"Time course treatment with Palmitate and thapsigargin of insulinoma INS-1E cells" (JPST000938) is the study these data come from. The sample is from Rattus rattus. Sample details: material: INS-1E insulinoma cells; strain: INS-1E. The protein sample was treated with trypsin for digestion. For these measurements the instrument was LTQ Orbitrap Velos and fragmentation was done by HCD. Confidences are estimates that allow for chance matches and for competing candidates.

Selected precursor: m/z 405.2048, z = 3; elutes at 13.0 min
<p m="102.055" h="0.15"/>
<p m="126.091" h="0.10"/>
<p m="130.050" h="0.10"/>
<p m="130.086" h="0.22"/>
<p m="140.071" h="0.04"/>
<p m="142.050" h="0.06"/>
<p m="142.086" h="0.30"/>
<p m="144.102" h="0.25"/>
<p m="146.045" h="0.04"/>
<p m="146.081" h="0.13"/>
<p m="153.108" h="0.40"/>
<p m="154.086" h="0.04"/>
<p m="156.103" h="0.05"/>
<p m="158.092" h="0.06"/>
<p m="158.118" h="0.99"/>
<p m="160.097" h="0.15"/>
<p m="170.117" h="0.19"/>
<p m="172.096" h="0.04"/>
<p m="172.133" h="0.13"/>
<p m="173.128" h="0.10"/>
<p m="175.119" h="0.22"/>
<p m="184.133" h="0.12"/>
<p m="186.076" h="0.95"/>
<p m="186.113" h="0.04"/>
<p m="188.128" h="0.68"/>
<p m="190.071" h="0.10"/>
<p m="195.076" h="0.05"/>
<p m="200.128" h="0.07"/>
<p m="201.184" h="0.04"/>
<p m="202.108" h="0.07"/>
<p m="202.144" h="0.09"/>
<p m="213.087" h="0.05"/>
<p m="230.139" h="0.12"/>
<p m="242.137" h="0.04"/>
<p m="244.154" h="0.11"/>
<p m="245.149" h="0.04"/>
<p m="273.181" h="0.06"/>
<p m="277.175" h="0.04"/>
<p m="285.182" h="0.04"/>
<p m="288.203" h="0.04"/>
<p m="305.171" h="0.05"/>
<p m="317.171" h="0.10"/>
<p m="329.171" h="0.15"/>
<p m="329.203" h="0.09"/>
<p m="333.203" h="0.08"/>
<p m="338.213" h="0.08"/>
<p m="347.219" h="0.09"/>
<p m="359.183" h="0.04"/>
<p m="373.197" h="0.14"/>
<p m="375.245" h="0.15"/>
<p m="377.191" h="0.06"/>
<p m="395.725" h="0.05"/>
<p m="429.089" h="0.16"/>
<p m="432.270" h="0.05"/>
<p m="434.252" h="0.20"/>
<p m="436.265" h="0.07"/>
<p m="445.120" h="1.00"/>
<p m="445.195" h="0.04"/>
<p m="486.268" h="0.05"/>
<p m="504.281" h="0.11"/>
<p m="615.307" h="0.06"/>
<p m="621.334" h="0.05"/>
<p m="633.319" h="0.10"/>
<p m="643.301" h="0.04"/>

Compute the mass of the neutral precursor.
Result 1212.593 Da; calc: (m/z − 1.00728) × 3.

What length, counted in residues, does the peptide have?
It contains 7 residues.

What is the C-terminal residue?
R, that is, arginine.

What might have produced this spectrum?
[iTRAQ8plex]-EM[Oxidation]EESIR
Posterior probability: 99%

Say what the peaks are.
102.055 is immonium E, 158.092 is y1-17, 175.119 is y1, 188.128 is y3^2, 288.203 is y2, 317.171 is y5^2, 375.245 is y3, 434.252 is b1, 486.268 is y4-18, 504.281 is y4, 615.307 is y5-18, 633.319 is y5

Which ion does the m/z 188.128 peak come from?
The annotation at m/z 188.128 is y3^2, which stands for the last 3 residues (SIR), charge 2+.

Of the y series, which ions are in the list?
y1, y2, y3, y4 and y5.

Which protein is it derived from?
Glucosidase 2 subunit beta (Prkcsh, F7EM53, Rattus norvegicus), residues 383 to 389.